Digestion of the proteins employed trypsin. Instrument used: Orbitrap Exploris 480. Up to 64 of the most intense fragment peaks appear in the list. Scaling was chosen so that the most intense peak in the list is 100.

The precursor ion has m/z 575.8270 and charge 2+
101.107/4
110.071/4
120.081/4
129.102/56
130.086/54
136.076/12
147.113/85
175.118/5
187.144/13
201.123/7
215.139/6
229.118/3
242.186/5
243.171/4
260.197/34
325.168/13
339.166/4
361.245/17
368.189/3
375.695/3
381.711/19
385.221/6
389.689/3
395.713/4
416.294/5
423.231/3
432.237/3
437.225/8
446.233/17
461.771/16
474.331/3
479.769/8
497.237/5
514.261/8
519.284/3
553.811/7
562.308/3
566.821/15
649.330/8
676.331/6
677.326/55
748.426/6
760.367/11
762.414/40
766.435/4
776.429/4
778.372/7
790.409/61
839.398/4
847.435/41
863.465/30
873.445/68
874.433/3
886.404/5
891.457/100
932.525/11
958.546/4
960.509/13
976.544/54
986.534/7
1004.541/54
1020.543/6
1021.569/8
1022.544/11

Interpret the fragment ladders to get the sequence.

The neutral mass of the precursor (m/z 575.8270, 2+) is 1149.639 Da.

y-ion ladder, read starting at the C-terminus, from H2O plus a proton (19.018):
y1 147.113: +128.095 = K
y2 260.197: +113.084 = L/I
y3 361.245: +101.048 = T
y4 474.331: +113.086 = L/I
y6 766.435: +292.104 = a gap, perhaps E + Y
Last y -> MH+ (whole peptide): 384.21 = residues left unassigned

b ladder, read from the N-terminal end, beginning with a proton (1.007):
b2 229.118: +228.111 = a gap, perhaps D + L/I, or E + V, or M + P
b3 385.221: +156.103 = R
b4 514.261: +129.040 = E
b5 677.326: +163.065 = Y
b6 790.409: +113.083 = L/I
b7 891.457: +101.048 = T
b8 1004.541: +113.084 = L/I
Remainder from the last b ion to MH+ minus water: 128.10 = K

Sequence with mass gaps: [228.111 Da]REYLTLK. Mass does not tell L from I, so L stands for either.

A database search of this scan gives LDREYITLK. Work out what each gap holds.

LD weighs 228.111, for the gap of 228.111.
Peptide mass: 1149.639 Da (calculated).

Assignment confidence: very high, 99%
Matched peaks: immonium K 101.107; y1-H2O 129.102; y1-NH3 130.086; immonium Y 136.076; y1 147.113; internal IT-CO 187.144; a2 201.123; internal IT 215.139; b2 229.118; y2-H2O 242.186; y2-NH3 243.171; y2 260.197; b5++ 339.166; y3 361.245; b3-NH3 368.189; b3 385.221; b7-H2O++ 437.225; b7++ 446.233; y7++ 461.771; y4 474.331; b4-NH3 497.237; b4 514.261; y8++ 519.284; prec-H2O++ 566.821; a5 649.330; b5 677.326; y6-H2O 748.426; a6 762.414; y6 766.435; b6 790.409; a7 863.465; b7-H2O 873.445; b7-NH3 874.433; b7 891.457; a8 976.544; b8-H2O 986.534; b8 1004.541; y8-NH3 1020.543